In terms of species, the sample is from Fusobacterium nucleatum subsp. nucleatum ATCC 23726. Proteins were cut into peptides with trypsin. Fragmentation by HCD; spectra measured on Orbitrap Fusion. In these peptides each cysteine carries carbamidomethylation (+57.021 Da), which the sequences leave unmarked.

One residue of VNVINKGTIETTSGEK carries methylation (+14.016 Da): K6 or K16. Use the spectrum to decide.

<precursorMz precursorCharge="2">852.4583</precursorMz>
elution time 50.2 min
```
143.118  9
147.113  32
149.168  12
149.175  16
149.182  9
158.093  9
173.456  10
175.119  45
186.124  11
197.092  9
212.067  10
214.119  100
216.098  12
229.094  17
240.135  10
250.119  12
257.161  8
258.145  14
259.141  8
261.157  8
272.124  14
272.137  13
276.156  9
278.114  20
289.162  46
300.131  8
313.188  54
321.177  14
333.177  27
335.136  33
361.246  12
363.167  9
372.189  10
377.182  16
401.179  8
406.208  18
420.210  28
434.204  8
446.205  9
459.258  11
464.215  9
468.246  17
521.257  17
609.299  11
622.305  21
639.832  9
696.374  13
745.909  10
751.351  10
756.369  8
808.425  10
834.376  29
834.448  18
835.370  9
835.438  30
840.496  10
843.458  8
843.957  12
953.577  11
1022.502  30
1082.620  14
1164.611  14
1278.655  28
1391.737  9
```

Position of the modification: K6. Written out: VNVINK[+14.0157]GTIETTSGEK. Judged by y1 at 147.113, y4 at 420.210 and y10 at 1022.502, the fit is to K6 and not to K16.

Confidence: strong
Peak labels:
214.12,b2
313.19,b3
147.11,y1
1022.50,y10
420.21,y4
1278.66,y12
333.18,y3
622.31,y6
521.26,y5
258.15,y2-H2O
1164.61,y11
1082.62,b10
696.37,y13 2+
843.96,parent-NH3 2+
186.12,a2
953.58,b9
751.35,y7
745.91,y14 2+
840.50,b8
639.83,y12 2+
1391.74,y13
197.09,b2-NH3
276.16,y2
843.46,parent-H2O 2+
257.16,internal NK[+14.0157]